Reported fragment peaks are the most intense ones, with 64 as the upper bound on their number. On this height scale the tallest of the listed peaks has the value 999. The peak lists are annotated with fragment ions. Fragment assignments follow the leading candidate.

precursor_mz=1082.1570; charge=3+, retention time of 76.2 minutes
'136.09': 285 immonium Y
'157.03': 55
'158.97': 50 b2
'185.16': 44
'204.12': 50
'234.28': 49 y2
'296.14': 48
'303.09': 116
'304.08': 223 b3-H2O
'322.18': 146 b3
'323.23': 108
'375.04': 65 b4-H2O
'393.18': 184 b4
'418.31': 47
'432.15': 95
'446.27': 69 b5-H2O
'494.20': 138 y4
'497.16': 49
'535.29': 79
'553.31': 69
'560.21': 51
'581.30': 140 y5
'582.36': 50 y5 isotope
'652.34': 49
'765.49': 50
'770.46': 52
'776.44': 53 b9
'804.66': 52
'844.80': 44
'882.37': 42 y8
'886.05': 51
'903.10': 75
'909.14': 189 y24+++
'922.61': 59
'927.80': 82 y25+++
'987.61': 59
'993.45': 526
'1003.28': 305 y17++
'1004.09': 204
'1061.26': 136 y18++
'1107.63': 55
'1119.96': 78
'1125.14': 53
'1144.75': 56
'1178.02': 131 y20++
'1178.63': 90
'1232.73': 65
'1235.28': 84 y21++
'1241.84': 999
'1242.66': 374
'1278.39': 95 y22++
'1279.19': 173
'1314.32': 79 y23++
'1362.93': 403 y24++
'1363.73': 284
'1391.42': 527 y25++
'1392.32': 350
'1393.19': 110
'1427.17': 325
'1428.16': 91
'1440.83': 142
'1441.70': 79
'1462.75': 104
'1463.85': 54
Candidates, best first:
* ASYAAGPASNYADPYRQLQ(+0.98)YCASVDSPYSK (prob. 45%)
* ASYAAGPASNYADPYRQ(+0.98)LQYCASVDSPYSK (prob. 35%)
Protein match: Catenin delta-2 (Ctnnd2, O35927); Protein's organism: Mus musculus

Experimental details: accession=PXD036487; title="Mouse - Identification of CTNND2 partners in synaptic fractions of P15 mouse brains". organism=Mus musculus. Sample details: strain: Swiss; material: brain synaptic membrane fraction; time: postnatal day 15. Digested with trypsin. Instrument = Orbitrap Fusion; fragmentation = HCD. The fragment scans are low resolution (about ±0.5 m/z).